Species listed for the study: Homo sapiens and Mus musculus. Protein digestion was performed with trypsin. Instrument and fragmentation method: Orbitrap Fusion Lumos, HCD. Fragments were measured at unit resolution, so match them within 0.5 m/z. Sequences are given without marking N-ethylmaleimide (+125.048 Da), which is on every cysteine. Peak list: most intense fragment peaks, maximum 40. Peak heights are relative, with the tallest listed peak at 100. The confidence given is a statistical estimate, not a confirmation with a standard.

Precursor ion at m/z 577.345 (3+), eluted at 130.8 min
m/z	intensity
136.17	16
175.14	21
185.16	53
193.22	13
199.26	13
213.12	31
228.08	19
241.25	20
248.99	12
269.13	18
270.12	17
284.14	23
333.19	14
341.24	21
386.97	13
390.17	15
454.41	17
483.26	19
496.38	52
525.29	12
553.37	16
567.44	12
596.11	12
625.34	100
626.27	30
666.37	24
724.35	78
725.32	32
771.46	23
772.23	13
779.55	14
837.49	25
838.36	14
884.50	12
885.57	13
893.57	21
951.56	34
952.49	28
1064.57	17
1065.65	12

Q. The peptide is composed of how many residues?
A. It contains 16 residues.

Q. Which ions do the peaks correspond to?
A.
175.14: y1
333.19: y3
496.38: y4
625.34: y5
724.35: y6
837.49: y7
951.56: y8
1064.57: y9
213.12: b2
553.37: b6
666.37: b7
779.55: b8
390.17: b8++
893.57: b9
228.08: y2-H2O
185.16: a2
136.17: Y immonium
626.27: y5 isotope
725.32: y6 isotope
838.36: y7 isotope
1065.65: y9 isotope

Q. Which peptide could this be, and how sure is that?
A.
#1 VLGLGLLINLVEYSAR [0.99]

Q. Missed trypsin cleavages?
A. Zero.

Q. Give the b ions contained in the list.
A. b2, b6, b7, b8 and b9.